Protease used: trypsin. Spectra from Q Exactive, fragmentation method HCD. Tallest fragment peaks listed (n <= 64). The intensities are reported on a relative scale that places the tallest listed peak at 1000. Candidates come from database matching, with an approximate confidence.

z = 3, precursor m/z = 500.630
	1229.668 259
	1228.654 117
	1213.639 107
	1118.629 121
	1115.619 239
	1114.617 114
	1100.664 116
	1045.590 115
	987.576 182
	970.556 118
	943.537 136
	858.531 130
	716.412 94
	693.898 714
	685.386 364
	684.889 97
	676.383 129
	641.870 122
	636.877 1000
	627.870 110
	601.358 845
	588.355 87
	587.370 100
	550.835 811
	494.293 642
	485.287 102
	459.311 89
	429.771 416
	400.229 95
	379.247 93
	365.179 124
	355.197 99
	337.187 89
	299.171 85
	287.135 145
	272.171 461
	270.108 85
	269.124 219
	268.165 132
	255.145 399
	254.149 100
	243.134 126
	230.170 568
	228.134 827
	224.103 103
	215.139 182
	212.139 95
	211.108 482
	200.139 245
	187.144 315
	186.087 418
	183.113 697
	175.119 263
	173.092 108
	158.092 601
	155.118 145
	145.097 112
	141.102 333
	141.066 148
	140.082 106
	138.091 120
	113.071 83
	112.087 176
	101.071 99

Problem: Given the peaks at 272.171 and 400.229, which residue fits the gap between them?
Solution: Spacing 128.058 -> glutamine (Q), residue mass 128.059.

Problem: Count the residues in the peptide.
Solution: It has 11 residues.

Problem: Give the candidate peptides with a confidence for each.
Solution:
1. INATLETK(tmt)QPR 0.99

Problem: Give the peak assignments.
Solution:
* 101.071 = imm Q
* 112.087 = imm R-NH3
* 145.097 = int AT-CO
* 158.092 = y1-NH3
* 173.092 = int AT
* 175.119 = y1
* 186.087 = int NA
* 187.144 = int TL-CO
* 200.139 = a2
* 211.108 = b2-NH3
* 215.139 = int TL
* 228.134 = b2
* 230.170 = tag ion
* 243.134 = int LE
* 255.145 = y2-NH3
* 269.124 = int NAT-H2O
* 272.171 = y2
* 287.135 = int NAT
* 299.171 = b3
* 379.247 = y4^2
* 400.229 = y3
* 429.771 = y5^2
* 459.311 = int TK(tmt)
* 485.287 = y6-H2O^2
* 494.293 = y6^2
* 550.835 = b8^2
* 587.370 = int TK(tmt)Q
* 588.355 = int ETK(tmt)
* 601.358 = y8^2
* 627.870 = y9-H2O^2
* 636.877 = y9^2
* 684.889 = y10-H2O^2
* 685.386 = y10-NH3^2
* 693.898 = y10^2
* 716.412 = int ETK(tmt)Q
* 858.531 = y5
* 970.556 = y6-NH3
* 987.576 = y6

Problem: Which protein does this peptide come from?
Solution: Myosin-7 (MYH7, P04461), residues 7 to 17; it is shared, with other genes numbering 1.

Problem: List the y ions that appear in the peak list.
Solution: y1, y2, y3, y4, y5, y6, y8, y9 and y10.

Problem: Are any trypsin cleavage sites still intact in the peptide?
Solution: missed=1; after K8.

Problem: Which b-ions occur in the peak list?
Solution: b2, b3 and b8.